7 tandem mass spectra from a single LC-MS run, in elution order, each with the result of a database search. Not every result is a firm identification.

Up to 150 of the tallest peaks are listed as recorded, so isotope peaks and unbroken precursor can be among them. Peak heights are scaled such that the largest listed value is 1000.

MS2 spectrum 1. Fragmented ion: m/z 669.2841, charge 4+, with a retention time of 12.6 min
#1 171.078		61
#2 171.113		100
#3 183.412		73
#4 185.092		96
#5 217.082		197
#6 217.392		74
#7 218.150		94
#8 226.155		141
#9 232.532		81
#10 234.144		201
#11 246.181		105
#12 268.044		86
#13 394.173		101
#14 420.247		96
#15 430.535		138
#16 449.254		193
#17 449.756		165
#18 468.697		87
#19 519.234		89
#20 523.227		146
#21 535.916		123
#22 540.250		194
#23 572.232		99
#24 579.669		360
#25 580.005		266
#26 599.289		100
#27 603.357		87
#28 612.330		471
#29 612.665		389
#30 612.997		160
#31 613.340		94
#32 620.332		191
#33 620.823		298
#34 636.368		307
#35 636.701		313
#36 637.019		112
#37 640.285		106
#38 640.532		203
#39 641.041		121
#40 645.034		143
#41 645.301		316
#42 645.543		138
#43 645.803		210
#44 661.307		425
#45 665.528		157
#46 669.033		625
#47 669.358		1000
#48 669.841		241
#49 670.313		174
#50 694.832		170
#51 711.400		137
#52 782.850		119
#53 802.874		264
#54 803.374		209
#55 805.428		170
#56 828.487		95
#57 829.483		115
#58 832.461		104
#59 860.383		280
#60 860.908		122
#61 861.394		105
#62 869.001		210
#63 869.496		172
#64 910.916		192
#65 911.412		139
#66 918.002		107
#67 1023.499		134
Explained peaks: y2 (234.144) | y4 (420.247) | y10 (1023.499) | y12²⁺ (645.301) | y12³⁺ (430.535) | y13²⁺ (694.832) | y15²⁺ (802.874) | y16²⁺ (860.383) | y17²⁺ (910.916) | b5-H3PO4 (540.250) | y12²⁺ M+1 (645.803) | y15²⁺ M+1 (803.374) | y17²⁺ M+1 (911.412)
Suggested sequence: QRGS(+79.97)ETDTDSEVHESASDKDSVSK
Match probability: 70%
Could also be: QRGSET(+79.97)DTDSEVHESASDKDSVSK (15%)
Protein match: Protein PRRC2C (Prrc2c, Q3TLH4)
Observed mass: 2673.107 Da

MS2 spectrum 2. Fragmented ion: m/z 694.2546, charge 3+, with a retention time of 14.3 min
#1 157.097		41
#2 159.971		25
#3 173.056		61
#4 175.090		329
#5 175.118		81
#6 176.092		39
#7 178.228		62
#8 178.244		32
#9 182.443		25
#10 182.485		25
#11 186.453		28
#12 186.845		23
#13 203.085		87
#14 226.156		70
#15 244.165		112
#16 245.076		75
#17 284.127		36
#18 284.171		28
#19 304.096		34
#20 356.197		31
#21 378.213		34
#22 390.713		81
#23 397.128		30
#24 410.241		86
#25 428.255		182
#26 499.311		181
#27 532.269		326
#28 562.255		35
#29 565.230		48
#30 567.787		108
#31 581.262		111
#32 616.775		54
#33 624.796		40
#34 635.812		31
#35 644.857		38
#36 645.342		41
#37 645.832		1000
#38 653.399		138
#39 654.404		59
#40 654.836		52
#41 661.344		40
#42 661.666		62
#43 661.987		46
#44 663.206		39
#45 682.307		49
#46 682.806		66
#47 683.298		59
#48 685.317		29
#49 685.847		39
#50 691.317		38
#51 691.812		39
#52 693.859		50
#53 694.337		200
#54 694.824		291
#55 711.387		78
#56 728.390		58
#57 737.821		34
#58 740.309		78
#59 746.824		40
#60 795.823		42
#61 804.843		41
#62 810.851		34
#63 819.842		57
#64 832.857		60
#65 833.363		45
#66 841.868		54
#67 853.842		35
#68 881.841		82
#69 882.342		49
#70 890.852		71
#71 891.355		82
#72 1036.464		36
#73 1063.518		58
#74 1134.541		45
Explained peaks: y2 (244.165) | y4 (428.255) | y6 (653.399) | y9 (1036.464) | y10²⁺ (562.255) | b2 (203.085) | y2-H2O (226.156) | y3-H2O²⁺ (157.097) | y4-H2O (410.241) | y14-H3PO4²⁺ (740.309) | y17-H3PO4²⁺ (890.852) | a2 (175.090) | int. MGD (304.096) | a2 M+1 (176.092) | y6 M+1 (654.404) | y17-H3PO4²⁺ M+1 (891.355)
Suggested sequence: AMGDEDS(+79.97)GDSDTS(+79.97)PKPSPK
Match probability: 55%
Could also be: AMGDEDS(+79.97)GDSDT(+79.97)SPKPSPK (10%); AMGDEDSGDS(+79.97)DTS(+79.97)PKPSPK (10%); AMGDEDS(+79.97)GDS(+79.97)DTSPKPSPK (10%)
Protein match: Disks large-associated protein 1 (Dlgap1, Q9D415)
Observed mass: 2079.742 Da

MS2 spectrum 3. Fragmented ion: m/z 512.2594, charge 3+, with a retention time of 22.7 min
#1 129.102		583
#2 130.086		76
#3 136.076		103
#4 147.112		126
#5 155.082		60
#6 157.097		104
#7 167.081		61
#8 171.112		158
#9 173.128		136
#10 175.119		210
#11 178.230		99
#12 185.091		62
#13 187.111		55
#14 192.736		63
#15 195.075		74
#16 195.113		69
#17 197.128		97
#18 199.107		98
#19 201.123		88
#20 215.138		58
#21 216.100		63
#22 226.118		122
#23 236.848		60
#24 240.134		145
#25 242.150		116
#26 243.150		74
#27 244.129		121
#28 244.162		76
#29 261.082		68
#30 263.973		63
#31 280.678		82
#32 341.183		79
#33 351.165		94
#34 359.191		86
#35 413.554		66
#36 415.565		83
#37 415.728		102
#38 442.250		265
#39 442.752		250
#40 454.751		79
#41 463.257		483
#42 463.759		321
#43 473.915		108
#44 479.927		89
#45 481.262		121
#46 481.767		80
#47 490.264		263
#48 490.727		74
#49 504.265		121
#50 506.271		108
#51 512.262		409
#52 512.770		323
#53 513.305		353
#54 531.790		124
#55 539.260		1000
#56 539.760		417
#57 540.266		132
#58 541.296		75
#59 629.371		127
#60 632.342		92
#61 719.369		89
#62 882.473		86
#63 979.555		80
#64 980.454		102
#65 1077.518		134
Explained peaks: y1 (175.119) | y5 (629.371) | y8 (980.454) | y8²⁺ (490.727) | y9 (1077.518) | y9²⁺ (539.260) | b2 (157.097) | b3 (244.129) | y8-H3PO4 (882.473) | y9-H3PO4²⁺ (490.264) | b3-H2O (226.118) | a2 (129.102) | prec³⁺ (512.262) | int. GSLT (359.191) | y9²⁺ M+1 (539.760) | y9²⁺ M+2 (540.266)
Suggested sequence: VGSLTPPSS(+79.97)PKTQR
Match probability: 75%
Could also be: VGSLTPPS(+79.97)SPKTQR (10%)
Protein match: AP2-associated protein kinase 1 (Aak1, Q3UHJ0)
Observed mass: 1533.756 Da

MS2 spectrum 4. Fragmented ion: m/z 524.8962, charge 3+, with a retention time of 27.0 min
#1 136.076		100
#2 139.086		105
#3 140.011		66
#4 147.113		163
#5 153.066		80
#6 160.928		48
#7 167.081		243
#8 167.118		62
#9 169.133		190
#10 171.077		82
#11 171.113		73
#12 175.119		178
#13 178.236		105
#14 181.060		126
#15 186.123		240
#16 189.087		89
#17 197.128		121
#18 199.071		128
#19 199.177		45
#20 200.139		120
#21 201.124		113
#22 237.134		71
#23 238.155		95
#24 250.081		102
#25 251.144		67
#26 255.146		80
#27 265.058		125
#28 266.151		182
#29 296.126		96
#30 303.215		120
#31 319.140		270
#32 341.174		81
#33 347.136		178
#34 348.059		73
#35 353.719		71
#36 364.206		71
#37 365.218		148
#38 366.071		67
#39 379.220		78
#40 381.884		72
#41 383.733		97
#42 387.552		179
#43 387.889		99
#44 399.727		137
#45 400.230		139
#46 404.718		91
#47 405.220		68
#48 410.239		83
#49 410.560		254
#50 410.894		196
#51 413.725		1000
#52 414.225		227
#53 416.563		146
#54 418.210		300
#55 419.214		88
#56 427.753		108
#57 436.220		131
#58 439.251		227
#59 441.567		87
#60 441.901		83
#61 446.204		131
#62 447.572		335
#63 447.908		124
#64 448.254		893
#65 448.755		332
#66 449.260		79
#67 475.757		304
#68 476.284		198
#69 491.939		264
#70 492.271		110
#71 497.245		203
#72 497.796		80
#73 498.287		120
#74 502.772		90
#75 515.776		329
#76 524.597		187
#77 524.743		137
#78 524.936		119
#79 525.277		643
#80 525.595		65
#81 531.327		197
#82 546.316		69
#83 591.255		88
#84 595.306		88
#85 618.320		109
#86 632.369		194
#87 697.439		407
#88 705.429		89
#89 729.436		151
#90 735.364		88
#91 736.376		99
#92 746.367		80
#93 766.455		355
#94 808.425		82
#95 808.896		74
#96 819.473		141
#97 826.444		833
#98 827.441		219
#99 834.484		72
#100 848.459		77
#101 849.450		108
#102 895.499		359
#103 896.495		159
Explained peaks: y1 (147.113) | y2 (303.215) | y4 (531.327) | y5 (632.369) | y6 (729.436) | y6²⁺ (365.218) | y8²⁺ (497.245) | y10²⁺ (595.306) | y3-H2O (400.230) | y7-H3PO4²⁺ (399.727) | y8-H3PO4 (895.499) | y8-H3PO4²⁺ (448.254) | y10-H3PO4²⁺ (546.316) | b2-H2O (199.071) | b3-H2O (366.071) | a2 (189.087) | y8-H3PO4²⁺ M+1 (448.755) | y8-H3PO4²⁺ M+2 (449.260) | y8-H3PO4 M+1 (896.495)
Suggested sequence: ESS(+79.97)PVPS(+79.97)PTLDRK
Match probability: 75%
Could also be: ES(+79.97)SPVPS(+79.97)PTLDRK (25%)
Protein match: Spectrin beta chain, non-erythrocytic 1 (Sptbn1, Q62261)
Observed mass: 1571.667 Da

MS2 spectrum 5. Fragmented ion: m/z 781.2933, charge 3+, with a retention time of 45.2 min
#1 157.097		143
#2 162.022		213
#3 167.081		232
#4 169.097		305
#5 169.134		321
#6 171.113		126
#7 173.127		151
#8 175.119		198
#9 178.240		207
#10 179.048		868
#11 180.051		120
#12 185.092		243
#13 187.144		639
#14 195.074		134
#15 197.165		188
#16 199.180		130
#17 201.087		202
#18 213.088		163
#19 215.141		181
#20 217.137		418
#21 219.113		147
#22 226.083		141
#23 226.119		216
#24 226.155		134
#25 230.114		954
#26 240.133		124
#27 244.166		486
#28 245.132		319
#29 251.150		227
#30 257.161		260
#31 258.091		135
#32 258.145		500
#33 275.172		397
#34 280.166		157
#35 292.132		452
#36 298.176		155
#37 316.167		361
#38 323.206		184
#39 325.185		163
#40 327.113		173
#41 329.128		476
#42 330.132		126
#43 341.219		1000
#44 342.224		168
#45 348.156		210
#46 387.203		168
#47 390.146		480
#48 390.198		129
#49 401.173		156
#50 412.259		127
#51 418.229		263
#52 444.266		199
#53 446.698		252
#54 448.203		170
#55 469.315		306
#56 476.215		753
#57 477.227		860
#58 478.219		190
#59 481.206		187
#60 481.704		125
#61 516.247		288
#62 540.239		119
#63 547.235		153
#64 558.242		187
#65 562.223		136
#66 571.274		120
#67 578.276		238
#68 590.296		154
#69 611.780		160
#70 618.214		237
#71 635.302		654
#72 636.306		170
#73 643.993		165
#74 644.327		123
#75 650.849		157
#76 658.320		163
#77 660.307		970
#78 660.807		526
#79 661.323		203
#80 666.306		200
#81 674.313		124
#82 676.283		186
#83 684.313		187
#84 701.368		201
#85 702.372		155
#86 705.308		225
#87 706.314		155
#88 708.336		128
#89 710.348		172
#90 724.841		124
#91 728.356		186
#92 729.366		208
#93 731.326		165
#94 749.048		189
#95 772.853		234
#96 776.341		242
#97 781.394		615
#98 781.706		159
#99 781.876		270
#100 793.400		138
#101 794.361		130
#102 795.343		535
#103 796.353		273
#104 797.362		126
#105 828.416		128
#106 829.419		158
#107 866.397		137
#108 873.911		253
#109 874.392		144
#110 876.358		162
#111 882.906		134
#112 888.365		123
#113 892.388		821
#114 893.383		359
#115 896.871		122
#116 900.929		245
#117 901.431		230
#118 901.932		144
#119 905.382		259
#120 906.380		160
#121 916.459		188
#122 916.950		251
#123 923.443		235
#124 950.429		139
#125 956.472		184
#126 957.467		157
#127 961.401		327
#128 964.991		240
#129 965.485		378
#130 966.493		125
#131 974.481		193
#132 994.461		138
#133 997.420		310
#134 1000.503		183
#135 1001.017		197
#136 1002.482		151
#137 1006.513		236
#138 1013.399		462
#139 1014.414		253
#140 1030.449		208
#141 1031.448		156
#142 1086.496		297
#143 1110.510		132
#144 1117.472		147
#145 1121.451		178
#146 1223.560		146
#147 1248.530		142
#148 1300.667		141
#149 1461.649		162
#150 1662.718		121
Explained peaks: y2 (275.172) | y3 (390.198) | y4 (477.227) | y5 (578.276) | y6 (635.302) | y7 (795.343) | y8 (892.388) | y8²⁺ (446.698) | b2 (230.114) | b3 (390.146) | b5 (558.242) | b6 (705.308) | b7 (776.341) | b8 (905.382) | y2-H2O (257.161) | y2-NH3 (258.145) | y9-H3PO4 (961.401) | y9-H3PO4²⁺ (481.206) | y10-H3PO4 (1121.451) | b2-NH3 (213.088) | b8-NH3 (888.365) | int. PAF (316.167) | int. C(+57.02)PA (329.128) | int. FAE (348.156) | int. PAFA (387.203) | int. PAFAE (516.247) | int. C(+57.02)PA M+1 (330.132) | y9-H3PO4²⁺ M+1 (481.704) | y6 M+1 (636.306) | b6 M+1 (706.314) | y7 M+1 (796.353) | y7 M+2 (797.362) | b8 M+1 (906.380)
Suggested sequence: TQC(+57.02)PAFAEMSC(+57.02)S(+79.97)PC(+57.02)GTSDQK
Match probability: 95%
PTMs: carbamidomethylation on C3, carbamidomethylation on C11, phosphorylation on S12 and carbamidomethylation on C14
Backbone bonds with an ion: 13 of 19
Protein match: HECT domain E3 ubiquitin protein ligase 4 (Hectd4, E9Q2E4)
Observed mass: 2340.858 Da

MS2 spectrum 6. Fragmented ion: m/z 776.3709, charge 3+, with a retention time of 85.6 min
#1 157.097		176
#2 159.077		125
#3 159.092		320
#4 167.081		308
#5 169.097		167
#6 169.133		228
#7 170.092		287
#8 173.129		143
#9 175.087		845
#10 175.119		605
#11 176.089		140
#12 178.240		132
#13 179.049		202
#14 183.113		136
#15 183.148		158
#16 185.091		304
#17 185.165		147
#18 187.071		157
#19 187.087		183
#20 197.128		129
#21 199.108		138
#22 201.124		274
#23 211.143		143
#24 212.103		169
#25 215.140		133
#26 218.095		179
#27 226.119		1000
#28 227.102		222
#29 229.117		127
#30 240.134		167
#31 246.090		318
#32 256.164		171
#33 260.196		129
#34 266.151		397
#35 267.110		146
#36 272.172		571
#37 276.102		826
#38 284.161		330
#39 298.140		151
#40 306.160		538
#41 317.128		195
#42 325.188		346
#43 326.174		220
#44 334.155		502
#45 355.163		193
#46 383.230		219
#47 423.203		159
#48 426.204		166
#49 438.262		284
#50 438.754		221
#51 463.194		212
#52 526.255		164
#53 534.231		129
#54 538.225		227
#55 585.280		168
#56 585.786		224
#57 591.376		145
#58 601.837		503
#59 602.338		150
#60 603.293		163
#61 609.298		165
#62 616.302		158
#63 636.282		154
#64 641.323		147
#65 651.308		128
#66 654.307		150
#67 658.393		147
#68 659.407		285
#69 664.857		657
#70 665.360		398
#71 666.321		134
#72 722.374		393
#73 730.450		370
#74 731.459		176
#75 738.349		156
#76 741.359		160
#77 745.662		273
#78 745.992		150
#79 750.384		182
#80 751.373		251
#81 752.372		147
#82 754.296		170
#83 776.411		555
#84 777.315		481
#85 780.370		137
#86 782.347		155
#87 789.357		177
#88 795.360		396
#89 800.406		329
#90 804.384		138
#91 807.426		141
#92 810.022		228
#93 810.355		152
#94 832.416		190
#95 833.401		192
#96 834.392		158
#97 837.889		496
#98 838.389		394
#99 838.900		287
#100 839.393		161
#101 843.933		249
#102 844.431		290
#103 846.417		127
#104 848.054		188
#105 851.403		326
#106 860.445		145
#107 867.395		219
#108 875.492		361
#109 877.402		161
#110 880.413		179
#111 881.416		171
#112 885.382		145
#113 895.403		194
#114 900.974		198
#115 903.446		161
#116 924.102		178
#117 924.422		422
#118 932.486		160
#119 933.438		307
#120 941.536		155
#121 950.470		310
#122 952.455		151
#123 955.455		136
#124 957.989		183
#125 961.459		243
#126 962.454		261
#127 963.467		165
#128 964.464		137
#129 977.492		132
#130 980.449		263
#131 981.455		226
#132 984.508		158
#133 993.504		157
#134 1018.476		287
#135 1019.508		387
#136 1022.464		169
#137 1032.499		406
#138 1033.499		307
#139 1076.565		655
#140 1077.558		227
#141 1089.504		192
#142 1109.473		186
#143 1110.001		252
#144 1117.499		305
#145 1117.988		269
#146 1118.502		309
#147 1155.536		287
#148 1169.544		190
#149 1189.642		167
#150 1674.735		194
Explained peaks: y1 (175.119) | y2 (272.172) | y6 (722.374) | y7 (851.403) | y7²⁺ (426.204) | y13²⁺ (741.359) | b2 (267.110) | b6²⁺ (298.140) | b9 (846.417) | b10 (1032.499) | b11 (1089.504) | y7-H2O (833.401) | y7-NH3 (834.392) | imm W (159.092) | b10 M+1 (1033.499)
Suggested sequence: EHAGSLPGPWGSRGSEVT(+79.97)GLPR
Match probability: 70%
Could also be: EHAGSLPGPWGSRGS(+79.97)EVTGLPR (10%); EHAGS(+79.97)LPGPWGSRGSEVTGLPR (5%); EHAGSLPGPWGS(+79.97)RGSEVTGLPR (5%)
Protein match: AKNA domain containing 1 (Aknad1, E9Q8N6)
Observed mass: 2326.091 Da
Another precursor seems to contribute: AFVHWYVGEGMEEGEFSEAR/3 at m/z 777.35, with y5 (609.298) | b5 (641.323) | y7 (795.360) | b6 (804.384) | b7 (903.446)

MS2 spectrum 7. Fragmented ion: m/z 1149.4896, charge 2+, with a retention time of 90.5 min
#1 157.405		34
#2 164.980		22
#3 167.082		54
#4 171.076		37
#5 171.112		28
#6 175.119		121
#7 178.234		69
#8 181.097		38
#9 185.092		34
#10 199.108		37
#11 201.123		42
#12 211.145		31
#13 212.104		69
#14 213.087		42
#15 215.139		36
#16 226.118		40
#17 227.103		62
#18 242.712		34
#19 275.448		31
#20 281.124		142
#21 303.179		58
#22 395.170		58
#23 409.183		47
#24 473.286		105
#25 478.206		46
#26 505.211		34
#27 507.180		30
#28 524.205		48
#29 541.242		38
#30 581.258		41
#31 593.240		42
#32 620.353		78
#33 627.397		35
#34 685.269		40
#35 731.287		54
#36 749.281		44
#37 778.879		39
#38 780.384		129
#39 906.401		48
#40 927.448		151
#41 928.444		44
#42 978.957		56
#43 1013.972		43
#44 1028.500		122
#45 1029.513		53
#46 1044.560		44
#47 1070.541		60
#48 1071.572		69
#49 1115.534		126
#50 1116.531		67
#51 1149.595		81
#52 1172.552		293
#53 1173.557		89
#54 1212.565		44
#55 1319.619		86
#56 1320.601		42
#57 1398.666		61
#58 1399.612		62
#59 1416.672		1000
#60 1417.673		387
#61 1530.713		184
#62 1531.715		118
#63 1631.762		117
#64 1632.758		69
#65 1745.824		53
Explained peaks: y1 (175.119) | y2 (303.179) | y4 (473.286) | y5 (620.353) | y6 (780.384) | y7 (927.448) | y8 (1028.500) | y9 (1115.534) | y10 (1172.552) | y11 (1319.619) | y12 (1416.672) | y13 (1530.713) | y14 (1631.762) | y15 (1745.824) | y17²⁺ (978.957) | y12-H2O (1398.666) | int. GL (171.112) | int. PN (212.104) | y7 M+1 (928.444) | y9 M+1 (1116.531) | y10 M+1 (1173.557) | y12 M+1 (1417.673) | y13 M+1 (1531.715) | y14 M+1 (1632.758)
Suggested sequence: SSS(+79.97)PNNTNPFGSTFC(+57.02)FGLQR
Match probability: 70%
Could also be: SS(+79.97)SPNNTNPFGSTFC(+57.02)FGLQR (20%); S(+79.97)SSPNNTNPFGSTFC(+57.02)FGLQR (5%)
Protein match: Phagosome assembly factor 1 (Phaf1, Q922R1)
Observed mass: 2296.965 Da

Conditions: Source species: Mus musculus. The sample: strain: C57; material: sensorimotor cortex homogenate; treatment: monomeric alpha-synuclein (control); time: 3 months post-injection; extract: phosphopeptide enrichment (PolyMAC). Protein cleavage by trypsin. The peptide ions were fragmented by HCD; the mass spectrometer was Orbitrap Fusion Lumos.